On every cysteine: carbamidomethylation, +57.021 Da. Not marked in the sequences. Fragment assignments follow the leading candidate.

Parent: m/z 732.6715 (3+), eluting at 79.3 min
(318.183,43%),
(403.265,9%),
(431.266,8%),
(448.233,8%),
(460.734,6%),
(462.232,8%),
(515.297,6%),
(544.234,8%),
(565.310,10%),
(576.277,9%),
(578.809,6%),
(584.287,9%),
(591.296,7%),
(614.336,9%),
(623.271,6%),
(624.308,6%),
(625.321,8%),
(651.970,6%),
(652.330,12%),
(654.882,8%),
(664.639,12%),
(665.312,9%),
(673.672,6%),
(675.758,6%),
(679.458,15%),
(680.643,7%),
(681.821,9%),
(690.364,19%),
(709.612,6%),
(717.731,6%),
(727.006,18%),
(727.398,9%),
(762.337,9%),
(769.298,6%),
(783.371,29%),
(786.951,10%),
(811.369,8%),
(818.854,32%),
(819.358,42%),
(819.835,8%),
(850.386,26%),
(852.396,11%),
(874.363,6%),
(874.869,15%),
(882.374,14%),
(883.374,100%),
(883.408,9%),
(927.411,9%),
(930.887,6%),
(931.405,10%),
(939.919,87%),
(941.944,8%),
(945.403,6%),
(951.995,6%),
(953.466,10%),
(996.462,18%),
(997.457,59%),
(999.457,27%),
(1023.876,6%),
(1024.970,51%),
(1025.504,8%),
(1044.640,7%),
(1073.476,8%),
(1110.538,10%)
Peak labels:
y3	448.233
y5	690.364
y6	850.386
y7	997.457
y8	1110.538
y9(2+)	624.308
y10(2+)	681.821
y12(2+)	818.854
y13(2+)	883.374
y14(2+)	939.919
y15(2+)	996.462
y15(3+)	664.639
y16(2+)	1024.970
b3	318.183
b4	431.266
y13-H2O(2+)	874.363
y13-NH3(2+)	874.869
b8-H2O	931.405
p-NH3(3+)	727.006
y12(2+) isotope	819.358
Possible sequences:
* FGILENCDHIFCLECIR: 50%
* FGLLENCDHIFCLECIR: 50%
These differ only by I and L, which have the same mass.
Precursor neutral mass: 2194.993 Da

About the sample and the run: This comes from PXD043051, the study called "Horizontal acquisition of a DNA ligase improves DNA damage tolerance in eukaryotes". The material is from Adineta vaga. Recorded for this sample: material: whole animal soluble protein extract. The proteins were cleaved with trypsin. The spectra were recorded on timsTOF Pro.